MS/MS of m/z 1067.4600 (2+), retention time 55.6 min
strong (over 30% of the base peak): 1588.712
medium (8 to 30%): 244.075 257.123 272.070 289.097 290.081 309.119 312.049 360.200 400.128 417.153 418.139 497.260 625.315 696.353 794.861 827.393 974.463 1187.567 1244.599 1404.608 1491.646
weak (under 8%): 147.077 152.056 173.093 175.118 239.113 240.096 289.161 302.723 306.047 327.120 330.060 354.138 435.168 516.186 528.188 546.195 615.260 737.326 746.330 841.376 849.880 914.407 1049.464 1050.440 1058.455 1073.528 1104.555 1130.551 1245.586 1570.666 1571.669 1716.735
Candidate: EC(+57.02)QQPSC(+57.02)GGGVFMAQHANR, very strong, 99%
Modified residues: carbamidomethylation on C2 and carbamidomethylation on C7 | Elemental formula: C85H132N30O29S3 | Precursor error: +5.4 ppm | Share of listed intensity explained: 79% | Backbone bonds with an ion: 17 of 18 | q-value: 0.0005 | From protein: Ubiquitin-like protein 1-ribosomal protein eS31 fusion protein (rps-27A, P37165) | Location: 114-132 | Protein's organism: Caenorhabditis elegans | Residues whose order the peaks leave open: E1-C2
Annotation:
| m/z | ion |
|---|---|
| 175.118 | y(1) |
| 289.161 | y(2) |
| 360.200 | y(3) |
| 497.260 | y(4) |
| 625.315 | y(5) |
| 696.353 | y(6) |
| 827.393 | y(7) |
| 974.463 | y(8) |
| 1073.528 | y(9) |
| 1130.551 | y(10) |
| 1187.567 | y(11) |
| 1244.599 | y(12) |
| 1404.608 | y(13) |
| 1491.646 | y(14) |
| 746.330 | y(14)++ |
| 1588.712 | y(15) |
| 794.861 | y(15)++ |
| 290.081 | b(2) |
| 418.139 | b(3) |
| 546.195 | b(4) |
| 737.326 | y(14)-H2O++ |
| 1571.669 | y(15)-NH3 |
| 849.880 | y(16)-H2O++ |
| 914.407 | y(17)-NH3++ |
| 272.070 | b(2)-H2O |
| 400.128 | b(3)-H2O |
| 528.188 | b(4)-H2O |
| 1058.455 | precursor-H2O++ |
| 257.123 | internal-QQ |
| 289.097 | internal-C(+57.02)Q |
| 417.153 | internal-C(+57.02)QQ |
| 516.186 | internal-PSC(+57.02)GGG |

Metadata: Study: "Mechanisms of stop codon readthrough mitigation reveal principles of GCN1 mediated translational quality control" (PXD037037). The study's record names Caenorhabditis elegans and Homo sapiens. Enzymatic digestion was performed using trypsin. Instrument = Q Exactive HF; fragmentation = HCD.